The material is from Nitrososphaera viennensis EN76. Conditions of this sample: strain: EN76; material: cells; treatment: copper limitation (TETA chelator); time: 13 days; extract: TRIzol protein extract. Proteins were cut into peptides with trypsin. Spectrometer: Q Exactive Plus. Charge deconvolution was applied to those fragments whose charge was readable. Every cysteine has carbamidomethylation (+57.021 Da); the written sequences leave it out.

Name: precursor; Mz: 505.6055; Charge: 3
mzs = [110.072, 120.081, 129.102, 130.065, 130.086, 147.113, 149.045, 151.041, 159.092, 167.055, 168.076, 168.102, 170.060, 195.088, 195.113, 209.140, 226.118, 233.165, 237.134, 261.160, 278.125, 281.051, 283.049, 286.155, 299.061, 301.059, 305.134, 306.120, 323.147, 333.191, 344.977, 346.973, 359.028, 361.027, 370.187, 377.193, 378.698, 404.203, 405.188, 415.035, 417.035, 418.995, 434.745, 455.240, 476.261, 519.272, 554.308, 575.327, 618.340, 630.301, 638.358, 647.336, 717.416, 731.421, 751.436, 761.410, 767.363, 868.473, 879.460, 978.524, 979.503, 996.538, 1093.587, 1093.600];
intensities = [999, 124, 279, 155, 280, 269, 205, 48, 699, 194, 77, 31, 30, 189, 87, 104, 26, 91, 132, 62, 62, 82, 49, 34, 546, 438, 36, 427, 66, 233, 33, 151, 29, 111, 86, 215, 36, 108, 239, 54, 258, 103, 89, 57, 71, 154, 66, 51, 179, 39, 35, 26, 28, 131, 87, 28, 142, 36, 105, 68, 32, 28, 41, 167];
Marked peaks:
y1 +K 147.113
y2 +W 333.191
y4 +VW 618.340
y5 +L 731.421
y6 +H 868.473
y6^2 434.745
y9 +PGA 1093.600
b3 +QGH 323.147
b5 +VP 519.272
b7 +GA 647.336
b10 +HLV 996.538
y1-H2O 129.102
y1-NH3 130.086
b2-H2O 168.076
b3-H2O 305.134
b3-NH3 306.120
b4-H2O 404.203
b4-NH3 405.188
b7-NH3 630.301
b8-NH3 767.363
b9-H2O 879.460
b10-H2O 978.524
b10-NH3 979.503
GH internal 195.088
HV-CO internal 209.140
PGA internal 226.118
HV internal 237.134
VW internal 286.155
PGAHL internal 476.261
PGAHLV internal 575.327
immonium H 110.072
immonium W 159.092
Proposed peptides:
* QGHVPGAHLVWWK (prob. 99%)
Modifications: none | Chemical formula: C73H103N21O15 | Theoretical neutral mass: 1513.7943 Da | Error: +0.3 ppm | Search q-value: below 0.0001 | Source protein: Sulfurtransferase (NVIE_000340, A0A060HM05) | Location: 63-75 | Residues the ladder does not order: Q1-H3, G6-A7